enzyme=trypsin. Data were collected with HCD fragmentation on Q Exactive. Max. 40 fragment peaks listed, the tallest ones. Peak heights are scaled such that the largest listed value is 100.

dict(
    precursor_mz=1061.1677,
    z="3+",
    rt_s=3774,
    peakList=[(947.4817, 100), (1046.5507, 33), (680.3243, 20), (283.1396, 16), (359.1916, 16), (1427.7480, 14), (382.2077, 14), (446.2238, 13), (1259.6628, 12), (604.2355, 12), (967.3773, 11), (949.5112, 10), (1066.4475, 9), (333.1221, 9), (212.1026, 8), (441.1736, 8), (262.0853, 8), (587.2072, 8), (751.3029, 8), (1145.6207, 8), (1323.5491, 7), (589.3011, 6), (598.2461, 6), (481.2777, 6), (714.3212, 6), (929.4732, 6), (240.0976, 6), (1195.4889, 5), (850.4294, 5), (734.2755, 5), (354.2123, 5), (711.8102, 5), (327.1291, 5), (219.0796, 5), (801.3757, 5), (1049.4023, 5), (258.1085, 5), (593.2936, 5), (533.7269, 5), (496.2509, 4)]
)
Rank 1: NPDNYFSEVEQVAM(+15.99)NPANVVPGISFSPDK
Estimated probability: 0.99
Chemical formula: C140H209N35O48S | Theoretical neutral mass: 3180.4710 Da | Error: +3.2 ppm | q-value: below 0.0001 | Observed mass: 3180.481 Da | Order taken from the database: N1-P2, S7-E8, V12-N15, P16-A17, G22-I23, P27-K29
Explained peaks: 359.19 = y3, 446.22 = y4, 593.29 = y5, 680.32 = y6, 850.43 = y8, 947.48 = y9, 1046.55 = y10, 1145.62 = y11, 1259.66 = y12, 1427.75 = y14, 212.10 = b2, 327.13 = b3, 441.17 = b4, 604.24 = b5, 751.30 = b6, 967.38 = b8, 1066.45 = b9, 1195.49 = b10, 1323.55 = b11, 929.47 = y9-H2O, 587.21 = b5-NH3, 734.28 = b6-NH3, 219.08 = internal-AM(+15.99), 240.10 = internal-EQ-H2O, 258.11 = internal-EQ, 262.09 = internal-M(+15.99)N, 283.14 = internal-NPA, 333.12 = internal-AM(+15.99)N, 382.21 = internal-PANV, 481.28 = internal-PANVV, 589.30 = internal-PGISFS